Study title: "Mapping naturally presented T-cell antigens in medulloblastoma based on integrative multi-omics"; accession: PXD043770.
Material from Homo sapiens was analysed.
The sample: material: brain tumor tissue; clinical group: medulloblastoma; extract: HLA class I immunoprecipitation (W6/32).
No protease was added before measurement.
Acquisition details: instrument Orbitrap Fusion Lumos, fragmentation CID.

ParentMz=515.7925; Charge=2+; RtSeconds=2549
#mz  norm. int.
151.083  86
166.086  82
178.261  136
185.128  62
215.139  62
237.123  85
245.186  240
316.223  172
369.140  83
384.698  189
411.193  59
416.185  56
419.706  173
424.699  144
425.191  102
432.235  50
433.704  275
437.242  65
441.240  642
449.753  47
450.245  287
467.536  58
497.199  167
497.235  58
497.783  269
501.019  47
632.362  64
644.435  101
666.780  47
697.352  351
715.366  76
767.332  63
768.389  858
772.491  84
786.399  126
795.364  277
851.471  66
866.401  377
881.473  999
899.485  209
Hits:
#1 EEQKTVALI: 99%
PTMs: none
Error: -0.2 ppm
Share of listed intensity explained: 61%
Backbone bonds with an ion: 5 of 8
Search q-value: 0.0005
From protein: GTPase IMAP family member 7 (GIMAP7, Q8NHV1)
Location: 107-115
Observed mass: 1029.570 Da
Order not fixed by the main ion series: K4-V6
Peak assignments: 185.128 int. AL, 245.186 y_2, 316.223 y_3, 369.140 b_3-H2O, 384.698 b_7-H2O++, 441.240 b_8-H2O++, 450.245 b_8++, 497.235 b_4-H2O, 644.435 y_6, 697.352 b_6-H2O, 715.366 b_6, 768.389 b_7-H2O, 772.491 y_7, 786.399 b_7, 881.473 b_8-H2O, 899.485 b_8